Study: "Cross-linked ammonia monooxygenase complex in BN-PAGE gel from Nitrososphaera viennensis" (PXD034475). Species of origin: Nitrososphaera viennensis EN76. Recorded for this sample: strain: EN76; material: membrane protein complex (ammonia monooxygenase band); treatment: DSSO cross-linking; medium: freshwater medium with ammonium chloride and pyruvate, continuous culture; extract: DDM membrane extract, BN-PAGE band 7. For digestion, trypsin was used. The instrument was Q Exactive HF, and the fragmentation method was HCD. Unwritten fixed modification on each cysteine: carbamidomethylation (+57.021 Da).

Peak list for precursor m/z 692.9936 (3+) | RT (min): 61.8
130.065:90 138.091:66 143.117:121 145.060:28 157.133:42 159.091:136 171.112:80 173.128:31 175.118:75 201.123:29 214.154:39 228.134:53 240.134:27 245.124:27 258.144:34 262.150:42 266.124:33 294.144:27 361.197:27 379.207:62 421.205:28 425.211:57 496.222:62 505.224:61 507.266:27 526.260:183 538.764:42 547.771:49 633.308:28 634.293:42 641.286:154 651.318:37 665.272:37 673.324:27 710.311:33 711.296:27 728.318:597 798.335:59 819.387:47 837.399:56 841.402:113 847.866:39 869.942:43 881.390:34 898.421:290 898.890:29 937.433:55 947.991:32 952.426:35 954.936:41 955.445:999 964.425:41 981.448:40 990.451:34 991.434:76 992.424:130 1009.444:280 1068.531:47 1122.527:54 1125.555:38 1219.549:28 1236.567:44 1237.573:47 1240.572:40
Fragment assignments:
175.118: y1 +R
262.150: y2 +S
425.211: y3 +Y
526.260: y4 +T
641.286: y5 +D
728.318: y6 +S
841.402: y7 +L
421.205: y7^2
898.421: y8 +G
955.445: y9 +G
1068.531: y10 +I
1125.555: y11 +G
1240.572: y12 +N[Deamidated]
379.207: b3 +QIH
507.266: b4 +Q
651.318: b6 +GS
837.399: b7 +W
952.426: b8 +N[Deamidated]
1009.444: b9 +G
505.224: b9^2
1122.527: b10 +I
1236.567: b12 +GG
245.124: y2-17
710.311: y6-18
711.296: y6-17
881.390: y8-17
937.433: y9-18
361.197: b3-18
633.308: b6-18
634.293: b6-17
819.387: b7-18
991.434: b9-18
992.424: b9-17
496.222: b9-18^2
1219.549: b12-17
214.154: a2
981.448: a9
143.117: GI-28 internal
145.060: GS internal
171.112: GI internal
173.128: LS-28 internal
201.123: LS internal
228.134: GIG internal
240.134: GLS-18 internal
258.144: GLS internal
266.124: HQ internal
159.091: immonium W
1237.573: b12 iso1
Best candidate: QIHQGSWN[Deamidated]GIGGLSDTYSR
Estimated probability: 99%
Other possibilities: none
Chemical formula: C89H133N27O31; Calculated mass: 2075.9661 Da; Intensity explained: 87%; Backbone bonds with an ion: 15 of 18; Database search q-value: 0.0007; Organism: Nitrososphaera viennensis; Order not shown by the fragments: Q1-H3, G5-S6